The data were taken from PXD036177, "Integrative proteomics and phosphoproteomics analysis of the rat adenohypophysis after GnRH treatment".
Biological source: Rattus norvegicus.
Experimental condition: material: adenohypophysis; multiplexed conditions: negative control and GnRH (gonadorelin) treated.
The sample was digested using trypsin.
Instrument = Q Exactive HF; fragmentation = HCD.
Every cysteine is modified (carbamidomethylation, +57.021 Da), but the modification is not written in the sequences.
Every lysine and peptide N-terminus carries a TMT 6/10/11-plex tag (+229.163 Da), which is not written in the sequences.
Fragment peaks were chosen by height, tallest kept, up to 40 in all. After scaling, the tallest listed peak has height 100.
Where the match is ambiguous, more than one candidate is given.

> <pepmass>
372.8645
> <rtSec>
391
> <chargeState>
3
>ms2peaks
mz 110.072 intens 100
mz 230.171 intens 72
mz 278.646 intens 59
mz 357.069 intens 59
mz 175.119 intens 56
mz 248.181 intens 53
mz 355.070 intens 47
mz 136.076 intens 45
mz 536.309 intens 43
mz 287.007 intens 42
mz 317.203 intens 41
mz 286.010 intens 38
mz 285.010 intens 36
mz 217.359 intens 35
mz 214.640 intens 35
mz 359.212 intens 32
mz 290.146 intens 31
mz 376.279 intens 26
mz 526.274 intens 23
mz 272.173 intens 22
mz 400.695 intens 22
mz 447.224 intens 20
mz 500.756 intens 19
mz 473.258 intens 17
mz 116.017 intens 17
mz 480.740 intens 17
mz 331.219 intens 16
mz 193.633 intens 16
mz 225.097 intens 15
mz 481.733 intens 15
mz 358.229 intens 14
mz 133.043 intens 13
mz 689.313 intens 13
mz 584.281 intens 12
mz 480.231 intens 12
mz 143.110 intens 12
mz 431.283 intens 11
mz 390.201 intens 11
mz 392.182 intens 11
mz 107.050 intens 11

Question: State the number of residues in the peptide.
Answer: It has 7 residues.

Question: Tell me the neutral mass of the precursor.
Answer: 1115.572 Da, which is the difference m/z − 1.00728 multiplied by 3.

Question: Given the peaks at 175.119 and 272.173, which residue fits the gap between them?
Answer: The gap equals 97.054 and corresponds to proline (P), which has a residue mass of 97.053.

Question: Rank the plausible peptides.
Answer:
  SPCDRPR 0.95

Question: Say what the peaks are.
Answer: {"133.043": "imm. C(cam)", "175.119": "y1", "214.640": "y3^2", "230.171": "cleaved tag", "272.173": "y2", "317.203": "b1", "392.182": "y6-NH3^2", "400.695": "y6^2", "526.274": "y4-NH3", "689.313": "b4"}

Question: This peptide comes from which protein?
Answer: E3 ubiquitin-protein ligase HERC2 (Herc2, A0A0G2JUC9), residues 4079 to 4085.

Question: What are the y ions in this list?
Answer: y1, y2, y3 and y6.

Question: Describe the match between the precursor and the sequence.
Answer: Since the calculated m/z is 372.8642, the error works out to +0.7 ppm.

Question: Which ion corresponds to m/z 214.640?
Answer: The m/z 214.640 peak is y3^2, meaning the last 3 residues (RPR), charge 2+.